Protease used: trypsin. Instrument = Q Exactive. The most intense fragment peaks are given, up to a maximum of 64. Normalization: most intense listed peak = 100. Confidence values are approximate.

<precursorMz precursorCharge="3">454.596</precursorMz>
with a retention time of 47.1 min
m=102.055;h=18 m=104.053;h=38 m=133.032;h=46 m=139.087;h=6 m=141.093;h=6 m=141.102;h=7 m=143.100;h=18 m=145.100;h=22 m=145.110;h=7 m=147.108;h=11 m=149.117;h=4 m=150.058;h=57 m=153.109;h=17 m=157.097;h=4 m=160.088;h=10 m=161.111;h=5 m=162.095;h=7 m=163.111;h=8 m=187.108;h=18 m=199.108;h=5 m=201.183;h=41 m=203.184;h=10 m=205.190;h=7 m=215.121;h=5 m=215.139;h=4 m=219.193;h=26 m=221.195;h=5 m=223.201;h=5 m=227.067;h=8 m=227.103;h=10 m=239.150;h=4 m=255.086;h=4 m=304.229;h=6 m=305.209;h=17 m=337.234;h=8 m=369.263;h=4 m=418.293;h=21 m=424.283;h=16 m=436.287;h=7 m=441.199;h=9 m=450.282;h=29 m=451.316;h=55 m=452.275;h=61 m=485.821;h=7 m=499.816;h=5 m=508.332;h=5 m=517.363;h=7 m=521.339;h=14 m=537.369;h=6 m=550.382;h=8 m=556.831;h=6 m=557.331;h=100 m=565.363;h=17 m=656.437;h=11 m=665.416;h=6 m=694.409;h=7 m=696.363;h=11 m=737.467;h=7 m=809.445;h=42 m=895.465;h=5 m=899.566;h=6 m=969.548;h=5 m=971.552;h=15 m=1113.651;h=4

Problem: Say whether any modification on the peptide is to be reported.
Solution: Yes, record an iTRAQ 8-plex tag on the N-terminus.

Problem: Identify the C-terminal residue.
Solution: M (methionine).

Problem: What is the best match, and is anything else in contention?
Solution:
#1 (itraq8)-LVRPEVDVM (confident, 99%)

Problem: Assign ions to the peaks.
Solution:
| m/z | ion |
|---|---|
| 150.058 | y1+ |
| 418.293 | b1+ |
| 517.363 | b2+ |
| 337.234 | b3++ |
| 899.566 | b5+ |
| 450.282 | b5++ |
| 499.816 | b6++ |
| 1113.651 | b7+ |
| 557.331 | b7++ |
| 656.437 | b3-NH3+ |
| 441.199 | int(PEVD) |
| 102.055 | E immonium |
| 104.053 | M immonium |
| 305.209 | cleaved tag |

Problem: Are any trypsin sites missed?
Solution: None.